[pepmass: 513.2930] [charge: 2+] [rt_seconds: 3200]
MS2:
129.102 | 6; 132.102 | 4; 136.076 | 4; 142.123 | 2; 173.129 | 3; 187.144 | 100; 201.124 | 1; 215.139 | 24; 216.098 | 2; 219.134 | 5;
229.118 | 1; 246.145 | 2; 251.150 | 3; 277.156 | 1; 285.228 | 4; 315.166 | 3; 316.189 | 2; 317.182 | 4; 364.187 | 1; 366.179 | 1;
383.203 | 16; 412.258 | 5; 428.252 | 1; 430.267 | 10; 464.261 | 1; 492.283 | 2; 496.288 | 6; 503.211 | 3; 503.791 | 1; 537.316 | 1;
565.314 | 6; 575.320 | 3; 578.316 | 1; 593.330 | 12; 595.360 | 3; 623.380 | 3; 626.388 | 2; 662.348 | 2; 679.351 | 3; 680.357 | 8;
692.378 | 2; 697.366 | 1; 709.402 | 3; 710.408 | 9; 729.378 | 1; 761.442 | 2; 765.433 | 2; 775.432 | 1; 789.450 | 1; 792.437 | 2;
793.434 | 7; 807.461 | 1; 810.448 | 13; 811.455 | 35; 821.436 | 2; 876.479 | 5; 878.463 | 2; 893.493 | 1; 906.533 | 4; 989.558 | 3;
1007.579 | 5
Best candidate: TLTSKLYSL [99%]
PTMs: none | Error: -8.8 ppm | Intensity explained: 60% | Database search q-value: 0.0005 | Organism: Homo sapiens
Assigned peaks: 132.102: y1 | 219.134: y2 | 623.380: y5 | 710.408: y6 | 811.455: y7 | 215.139: b2 | 316.189: b3 | 807.461: b7 | 201.124: y2-H2O | 364.187: y3-H2O | 906.533: y8-H2O | 626.388: b6-H2O | 789.450: b7-H2O | 876.479: b8-H2O | 187.144: a2 | 277.156: int LY | 317.182: int TSK | 430.267: int LTSK | 492.283: int SKLY | 136.076: immonium Y

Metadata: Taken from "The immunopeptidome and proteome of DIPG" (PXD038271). Species of origin: Homo sapiens. Experimental condition: strain: SU-DIPG35; material: cultured cells; health: diffuse intrinsic pontine glioma; medium: tumor stem medium; extract: HLA-A2 peptide pull-down (BB7.2); method: Q Exactive Plus, nanoLC-MS/MS DDA. A protease was not used on the sample before the peptides were measured.